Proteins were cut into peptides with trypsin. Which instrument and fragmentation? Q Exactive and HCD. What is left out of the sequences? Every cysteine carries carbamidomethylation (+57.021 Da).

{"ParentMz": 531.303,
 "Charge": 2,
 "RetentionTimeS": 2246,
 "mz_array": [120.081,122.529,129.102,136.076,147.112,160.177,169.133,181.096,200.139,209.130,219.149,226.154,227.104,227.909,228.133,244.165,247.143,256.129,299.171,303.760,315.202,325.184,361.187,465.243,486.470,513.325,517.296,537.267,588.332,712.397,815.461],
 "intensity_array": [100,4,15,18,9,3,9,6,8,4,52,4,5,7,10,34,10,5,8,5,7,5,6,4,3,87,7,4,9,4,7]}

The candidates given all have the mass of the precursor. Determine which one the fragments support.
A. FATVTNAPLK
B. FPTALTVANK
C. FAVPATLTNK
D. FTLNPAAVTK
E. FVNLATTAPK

Option: E; peptide: FVNLATTAPK.

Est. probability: 0.99
Annotated peaks: 120.081 = immonium F, 129.102 = y1-H2O, 147.112 = y1, 200.139 = int NL-CO, 219.149 = a2, 226.154 = y2-H2O, 228.133 = int NL, 244.165 = y2, 247.143 = b2, 299.171 = int NLA, 315.202 = y3, 361.187 = b3, 517.296 = y5, 588.332 = y6, 815.461 = y8